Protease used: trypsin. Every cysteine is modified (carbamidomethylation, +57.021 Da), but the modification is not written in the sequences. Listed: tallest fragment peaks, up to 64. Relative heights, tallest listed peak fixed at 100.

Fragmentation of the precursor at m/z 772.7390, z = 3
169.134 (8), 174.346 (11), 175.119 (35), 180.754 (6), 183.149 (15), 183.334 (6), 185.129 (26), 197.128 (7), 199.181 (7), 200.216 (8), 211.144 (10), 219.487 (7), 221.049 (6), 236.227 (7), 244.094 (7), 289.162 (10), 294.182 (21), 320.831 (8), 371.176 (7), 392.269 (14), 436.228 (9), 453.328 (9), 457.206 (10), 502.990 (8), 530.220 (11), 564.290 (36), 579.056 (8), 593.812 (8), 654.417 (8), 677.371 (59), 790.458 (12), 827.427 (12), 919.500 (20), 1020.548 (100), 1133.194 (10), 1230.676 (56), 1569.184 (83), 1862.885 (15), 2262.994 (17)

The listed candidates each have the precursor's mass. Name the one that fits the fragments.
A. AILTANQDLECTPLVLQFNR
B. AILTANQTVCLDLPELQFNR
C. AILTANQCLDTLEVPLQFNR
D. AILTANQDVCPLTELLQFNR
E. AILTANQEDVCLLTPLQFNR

The answer is D.

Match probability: 99%
Peak identities:
| m/z | ion |
|---|---|
| 175.119 | y1 |
| 183.149 | int PL-CO |
| 185.129 | b2 |
| 211.144 | int PL |
| 244.094 | int QD |
| 289.162 | y2 |
| 371.176 | int CPL |
| 436.228 | y3 |
| 457.206 | int NQDV |
| 564.290 | y4 |
| 677.371 | y5 |
| 790.458 | y6 |
| 827.427 | b8 |
| 919.500 | y7 |
| 1020.548 | y8 |
| 1230.676 | y10 |